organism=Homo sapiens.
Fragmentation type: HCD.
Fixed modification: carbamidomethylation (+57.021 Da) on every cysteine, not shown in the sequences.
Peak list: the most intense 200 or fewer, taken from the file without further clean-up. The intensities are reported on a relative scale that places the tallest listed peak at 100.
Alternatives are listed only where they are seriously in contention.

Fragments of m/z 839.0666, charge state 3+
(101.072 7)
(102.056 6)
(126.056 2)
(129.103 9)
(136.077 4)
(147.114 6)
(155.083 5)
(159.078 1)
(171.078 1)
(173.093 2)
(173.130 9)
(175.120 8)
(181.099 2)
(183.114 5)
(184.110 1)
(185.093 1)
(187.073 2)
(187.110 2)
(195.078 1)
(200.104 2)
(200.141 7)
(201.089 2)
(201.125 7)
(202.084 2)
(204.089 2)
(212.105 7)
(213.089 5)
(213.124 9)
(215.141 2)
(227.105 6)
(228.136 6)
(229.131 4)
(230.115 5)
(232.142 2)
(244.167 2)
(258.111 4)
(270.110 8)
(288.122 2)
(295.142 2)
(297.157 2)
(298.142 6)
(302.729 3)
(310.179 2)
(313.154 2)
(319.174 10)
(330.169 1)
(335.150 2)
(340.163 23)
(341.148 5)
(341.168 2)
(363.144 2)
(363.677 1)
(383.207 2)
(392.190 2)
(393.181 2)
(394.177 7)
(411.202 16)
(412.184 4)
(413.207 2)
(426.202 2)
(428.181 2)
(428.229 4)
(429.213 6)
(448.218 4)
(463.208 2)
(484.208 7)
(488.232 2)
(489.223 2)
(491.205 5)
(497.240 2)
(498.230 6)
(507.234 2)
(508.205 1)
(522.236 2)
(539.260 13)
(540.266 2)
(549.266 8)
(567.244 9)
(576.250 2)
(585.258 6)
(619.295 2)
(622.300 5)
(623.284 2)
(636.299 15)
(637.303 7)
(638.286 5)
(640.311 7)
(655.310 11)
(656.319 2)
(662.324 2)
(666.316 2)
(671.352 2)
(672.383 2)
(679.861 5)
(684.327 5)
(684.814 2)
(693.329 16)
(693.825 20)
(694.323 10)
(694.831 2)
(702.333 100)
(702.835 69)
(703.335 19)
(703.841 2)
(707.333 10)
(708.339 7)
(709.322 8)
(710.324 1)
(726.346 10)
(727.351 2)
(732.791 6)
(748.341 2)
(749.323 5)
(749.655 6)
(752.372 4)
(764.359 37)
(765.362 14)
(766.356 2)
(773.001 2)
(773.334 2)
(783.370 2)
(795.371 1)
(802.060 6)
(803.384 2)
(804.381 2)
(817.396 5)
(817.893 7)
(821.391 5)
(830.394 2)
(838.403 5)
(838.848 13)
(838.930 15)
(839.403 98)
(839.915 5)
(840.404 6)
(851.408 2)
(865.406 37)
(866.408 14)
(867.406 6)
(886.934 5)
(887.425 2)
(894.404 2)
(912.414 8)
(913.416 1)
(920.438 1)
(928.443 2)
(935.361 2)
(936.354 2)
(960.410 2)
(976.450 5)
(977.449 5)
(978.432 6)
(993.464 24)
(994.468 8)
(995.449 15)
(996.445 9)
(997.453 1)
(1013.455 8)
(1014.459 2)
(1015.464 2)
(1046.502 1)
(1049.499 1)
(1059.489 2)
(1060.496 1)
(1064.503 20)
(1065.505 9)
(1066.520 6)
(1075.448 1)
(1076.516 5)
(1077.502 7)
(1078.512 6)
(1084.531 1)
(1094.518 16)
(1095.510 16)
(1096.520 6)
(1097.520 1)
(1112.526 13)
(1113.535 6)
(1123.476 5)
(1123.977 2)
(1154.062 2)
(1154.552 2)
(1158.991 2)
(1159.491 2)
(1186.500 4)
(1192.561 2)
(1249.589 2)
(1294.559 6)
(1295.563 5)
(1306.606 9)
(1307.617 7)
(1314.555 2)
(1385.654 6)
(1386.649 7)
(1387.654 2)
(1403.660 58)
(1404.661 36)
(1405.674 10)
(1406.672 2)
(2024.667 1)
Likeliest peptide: QVSNPEAGETVPGGQAQTGASTESGR
Posterior probability: 0.99
Modifications: none
Molecular formula: C100H163N33O43
Monoisotopic mass: 2514.1583 Da
Precursor error: +7.8 ppm
Matched intensity: 65%
Protein's organism: Homo sapiens
Observed mass: 2514.178 Da
Stretches of unproven order: Q1-V2, S3-N4, P5-E6
Fragment ions: a1 101.072, imm(E) 102.056, internal PG 155.083, internal TG 159.078, internal EA-CO 173.093, internal TV-CO 173.130, y1 175.120, internal TV-H2O 183.114, internal NP-CO 184.110, internal GE 187.073, internal VS 187.110, internal QA 200.104, a2 200.141, internal EA 201.089, internal TV 201.125, internal SN 202.084, internal NP 212.105, internal PE 227.105, b2 228.136, internal QT 230.115, y2 232.142, internal EAG 258.111, internal GET-H2O 270.110, internal GET 288.122, b3-H2O 297.157, b3-NH3 298.142, y3 319.174, internal ETV 330.169, internal PGGQ 340.163, internal NPE 341.148, internal PGGQ M+1 341.168, b4-H2O 411.202, b4-NH3 412.184, internal SNPE 428.181, b4 429.213, y4 448.218, internal PEAGE 484.208, y10-H2O^2+ 488.232, y10^2+ 497.240, internal PGGQAQ 539.260, internal PGGQAQ M+1 540.266, y5 549.266, internal PEAGET 585.258, y6 636.299, y6 M+1 637.303, b6-NH3 638.286, b6 655.310, b6 M+1 656.319, y15-H2O^2+ 693.329, y15-NH3^2+ 693.825, y15-NH3^2+ M+1 694.323, y15-NH3^2+ M+2 694.831, y15^2+ 702.333, y15^2+ M+1 702.835, y15^2+ M+2 703.335, y15^2+ M+3 703.841, y7 707.333, y7 M+1 708.339, b7-NH3 709.322, b7-NH3 M+1 710.324, b7 726.346, b7 M+1 727.351, y8 764.359, y8 M+1 765.362, b8 783.370, y9 865.406, y9 M+1 866.408, y9 M+2 867.406, b9-H2O 894.404, b9 912.414, b9 M+1 913.416, y10 993.464, y10 M+1 994.468, b10 1013.455, b10 M+1 1014.459, b10 M+2 1015.464, y11-H2O 1046.502, y11 1064.503, y11 M+1 1065.505, a11 1084.531, b11-H2O 1094.518, b11 1112.526, b11 M+1 1113.535, y12 1192.561, y13 1249.589, y14 1306.606, y14 M+1 1307.617, y15-H2O 1385.654, y15-H2O M+1 1386.649, y15-H2O M+2 1387.654, y15 1403.660, y15 M+1 1404.661, y15 M+2 1405.674, y15 M+3 1406.672